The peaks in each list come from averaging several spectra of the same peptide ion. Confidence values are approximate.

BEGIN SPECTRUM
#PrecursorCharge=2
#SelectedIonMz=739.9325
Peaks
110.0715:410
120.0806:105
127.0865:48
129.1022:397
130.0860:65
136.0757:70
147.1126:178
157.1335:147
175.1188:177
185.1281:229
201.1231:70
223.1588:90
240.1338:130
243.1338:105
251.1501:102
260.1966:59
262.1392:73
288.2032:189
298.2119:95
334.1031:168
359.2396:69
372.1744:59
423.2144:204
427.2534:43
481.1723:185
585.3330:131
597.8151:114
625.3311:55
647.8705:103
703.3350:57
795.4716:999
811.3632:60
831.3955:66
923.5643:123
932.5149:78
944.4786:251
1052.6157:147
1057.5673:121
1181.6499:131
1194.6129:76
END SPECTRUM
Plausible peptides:
- ALLEEKPLPEAIR (firm, 99%)
Calculated monoisotopic mass: 1477.8504 Da | Share of listed intensity explained: 46% | Backbone bonds with an ion: 9 of 12 | Organism: Escherichia coli | Residues the ladder does not order: A1-L2, P7-L8, P9-E10
Fragment matches: 795.4716 -> y7, 185.1281 -> b2, 288.2032 -> y2, 175.1188 -> y1, 157.1335 -> a2, 1052.6157 -> y9, 1181.6499 -> y10, 585.3330 -> y5, 923.5643 -> y8, 243.1338 -> internal LE, 647.8705 -> y11^2, 298.2119 -> b3, 359.2396 -> y3, 372.1744 -> internal LEE, 427.2534 -> b4

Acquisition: Derived from Escherichia coli. The peptide ions were fragmented by HCD.